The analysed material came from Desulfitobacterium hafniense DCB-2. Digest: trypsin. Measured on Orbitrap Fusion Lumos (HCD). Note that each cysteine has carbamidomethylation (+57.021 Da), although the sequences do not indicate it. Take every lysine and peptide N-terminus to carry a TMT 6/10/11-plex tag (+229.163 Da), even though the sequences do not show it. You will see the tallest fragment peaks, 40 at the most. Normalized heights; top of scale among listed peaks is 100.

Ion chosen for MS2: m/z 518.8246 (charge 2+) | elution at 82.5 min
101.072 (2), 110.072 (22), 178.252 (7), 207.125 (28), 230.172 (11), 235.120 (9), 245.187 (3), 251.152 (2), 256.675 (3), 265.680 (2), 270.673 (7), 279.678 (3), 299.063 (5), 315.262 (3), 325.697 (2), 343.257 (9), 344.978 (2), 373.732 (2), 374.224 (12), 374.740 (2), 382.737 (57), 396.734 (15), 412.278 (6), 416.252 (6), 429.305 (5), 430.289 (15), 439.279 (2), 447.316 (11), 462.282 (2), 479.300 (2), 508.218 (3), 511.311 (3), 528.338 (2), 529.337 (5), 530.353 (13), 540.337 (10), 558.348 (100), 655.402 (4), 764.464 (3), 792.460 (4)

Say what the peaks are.
y2 at 245.187, y4 at 479.300, b1 at 343.257, b2 at 430.289, b3 at 558.348, b4 at 655.402, b5 at 792.460, b5++ at 396.734, b2-H2O at 412.278, b3-H2O at 540.337, a1 at 315.262, a3 at 530.353, a5 at 764.464, int. PH-CO at 207.125, int. PH at 235.120, int. HL at 251.152, imm. Q at 101.072, imm. H at 110.072, intact tag at 230.172

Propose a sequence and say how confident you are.
ISQPHLL (0.95)

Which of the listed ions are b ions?
b1, b2, b3, b4 and b5.

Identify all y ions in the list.
y2 and y4.